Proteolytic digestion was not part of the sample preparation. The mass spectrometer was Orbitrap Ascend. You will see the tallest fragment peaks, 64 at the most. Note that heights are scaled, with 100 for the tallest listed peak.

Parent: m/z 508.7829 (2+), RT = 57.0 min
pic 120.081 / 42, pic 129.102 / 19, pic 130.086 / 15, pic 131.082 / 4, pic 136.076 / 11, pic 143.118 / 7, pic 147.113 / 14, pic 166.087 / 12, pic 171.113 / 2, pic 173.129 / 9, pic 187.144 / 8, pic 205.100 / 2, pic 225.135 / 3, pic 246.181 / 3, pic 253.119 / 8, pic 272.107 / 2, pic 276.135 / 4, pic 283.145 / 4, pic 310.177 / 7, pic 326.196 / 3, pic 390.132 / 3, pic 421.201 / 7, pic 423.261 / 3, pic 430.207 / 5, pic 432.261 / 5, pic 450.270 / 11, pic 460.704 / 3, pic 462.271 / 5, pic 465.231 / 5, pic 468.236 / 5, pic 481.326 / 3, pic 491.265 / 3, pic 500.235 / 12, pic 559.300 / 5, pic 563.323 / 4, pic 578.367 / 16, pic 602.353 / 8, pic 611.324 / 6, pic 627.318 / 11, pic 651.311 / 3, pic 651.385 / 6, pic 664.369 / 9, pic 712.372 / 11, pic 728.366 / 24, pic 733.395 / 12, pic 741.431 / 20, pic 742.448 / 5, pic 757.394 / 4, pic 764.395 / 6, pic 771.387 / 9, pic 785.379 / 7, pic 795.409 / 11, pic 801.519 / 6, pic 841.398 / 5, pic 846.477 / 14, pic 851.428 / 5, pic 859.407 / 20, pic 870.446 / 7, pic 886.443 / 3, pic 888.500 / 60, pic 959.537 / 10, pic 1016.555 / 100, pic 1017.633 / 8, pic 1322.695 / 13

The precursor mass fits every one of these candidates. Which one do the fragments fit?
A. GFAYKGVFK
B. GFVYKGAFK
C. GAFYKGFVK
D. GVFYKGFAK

Candidate C, GAFYKGFVK.

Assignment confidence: 99%
What each peak is: 120.081 = imm F, 129.102 = y(1)-H2O, 130.086 = y(1)-NH3, 136.076 = imm Y, 147.113 = y(1), 246.181 = y(2), 276.135 = b(3), 432.261 = y(4)-H2O, 450.270 = y(4), 578.367 = y(5), 741.431 = y(6), 771.387 = b(7), 870.446 = b(8), 888.500 = y(7), 959.537 = y(8), 1016.555 = precursor